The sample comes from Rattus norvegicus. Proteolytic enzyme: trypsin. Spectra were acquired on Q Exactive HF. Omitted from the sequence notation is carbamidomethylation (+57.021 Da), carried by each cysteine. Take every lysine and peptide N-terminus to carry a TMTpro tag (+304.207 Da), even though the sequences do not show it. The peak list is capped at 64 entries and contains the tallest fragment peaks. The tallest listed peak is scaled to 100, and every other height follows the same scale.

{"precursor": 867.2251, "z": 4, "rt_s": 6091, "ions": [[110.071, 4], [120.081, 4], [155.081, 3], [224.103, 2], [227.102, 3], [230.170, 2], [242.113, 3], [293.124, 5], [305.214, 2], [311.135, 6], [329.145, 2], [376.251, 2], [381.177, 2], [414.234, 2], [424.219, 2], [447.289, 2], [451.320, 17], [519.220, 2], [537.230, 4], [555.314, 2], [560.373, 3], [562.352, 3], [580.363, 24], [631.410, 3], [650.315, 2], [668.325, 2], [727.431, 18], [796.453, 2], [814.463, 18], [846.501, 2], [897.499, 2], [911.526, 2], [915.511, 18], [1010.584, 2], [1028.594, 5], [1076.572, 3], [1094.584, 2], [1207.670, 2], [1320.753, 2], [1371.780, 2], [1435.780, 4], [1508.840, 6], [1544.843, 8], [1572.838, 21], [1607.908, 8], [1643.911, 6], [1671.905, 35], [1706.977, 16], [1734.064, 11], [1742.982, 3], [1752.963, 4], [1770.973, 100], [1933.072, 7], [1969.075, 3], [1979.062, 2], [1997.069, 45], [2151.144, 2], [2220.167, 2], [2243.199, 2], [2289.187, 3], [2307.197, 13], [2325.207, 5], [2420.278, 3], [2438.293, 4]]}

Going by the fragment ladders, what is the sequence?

The precursor, m/z 867.2251 with charge state 4+, has neutral mass 3464.871 Da.

Stepping through the y ions from the C-terminus, beginning from water plus a proton (19.018):
y1 451.320: +432.302 = K(+304.21)
y2 580.363: +129.043 = E
y3 727.431: +147.068 = F
y4 814.463: +87.032 = S
y5 915.511: +101.048 = T
y6 1028.594: +113.083 = L/I
Last y ion to whole peptide (MH+): 2437.28 = a stretch that the mass alone does not identify

b fragments, read from the N-terminus, starting with one proton (1.007):
b1 376.251: +375.244 = A with the terminal +304.21
b2 447.289: +71.038 = A
b3 560.373: +113.084 = L/I
b4 631.410: +71.037 = A
b ion 846.501: +215.091 = perhaps N + T, or Q + S (order unknown)
b ion 1094.584: +248.083 = perhaps M(+15.99) + T (order unknown)
b ion 1207.670: +113.086 = L/I
b ion 1320.753: +113.083 = L/I
b ion 1435.780: +115.027 = D
b ion 1572.838: +137.058 = H
b ion 1671.905: +99.067 = V
b ion 1770.973: +99.068 = V
b ion 1997.069: +226.096 = perhaps E + P (order unknown)
b ion 2151.144: +154.075 = perhaps G + P (order unknown)
b ion 2325.207: +174.063 = a gap consistent with S + S
b ion 2438.293: +113.086 = L/I

Reading, N- to C-terminus: AALA[gap 215.091][gap 248.083]LLDHVV[gap 226.096][gap 154.075][gap 174.063]LLTSFEK (unresolved stretches are given as masses). Leu and Ile weigh the same, so both are written L.

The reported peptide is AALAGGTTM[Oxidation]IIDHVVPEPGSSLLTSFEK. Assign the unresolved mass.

- GGT: calculated 215.091, observed 215.091
- TM[Oxidation]: calculated 248.083, observed 248.083
- PE: calculated 226.095, observed 226.096
- PG: calculated 154.074, observed 154.075
- SS: calculated 174.064, observed 174.063
Its calculated mass is 3464.872 Da, and the precursor gives 3464.871.

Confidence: 99%
Ions assigned:
ion	m/z
y1+	451.320
y2+	580.363
y3+	727.431
y4+	814.463
y5+	915.511
y6+	1028.594
b1+	376.251
b2+	447.289
b3+	560.373
b4+	631.410
b7+	846.501
b9+	1094.584
b10+	1207.670
b11+	1320.753
b12+	1435.780
b13+	1572.838
b14+	1671.905
b15+	1770.973
b17+	1997.069
b19+	2151.144
b21+	2325.207
b22+	2438.293
y2-H2O+	562.352
y4-H2O+	796.453
y5-H2O+	897.499
y6-H2O+	1010.584
b9-H2O+	1076.572
b12-CH4SO+	1371.780
b13-CH4SO+	1508.840
b14-CH4SO+	1607.908
b15-CH4SO+	1706.977
b15-H2O+	1752.963
b17-CH4SO+	1933.072
b17-H2O+	1979.062
b20-H2O+	2220.167
b21-H2O+	2307.197
b22-H2O+	2420.278
a13+	1544.843
a14+	1643.911
a15+	1742.982
a17+	1969.075
int(PG)	155.081
int(PGS-H2O)	224.103
int(PE)	227.102
int(PGS)	242.113
int(PGSS)	329.145
int(PEPG)	381.177
int(PGSSLL)	555.314
imm(H)	110.071
imm(F)	120.081
tag ion	305.214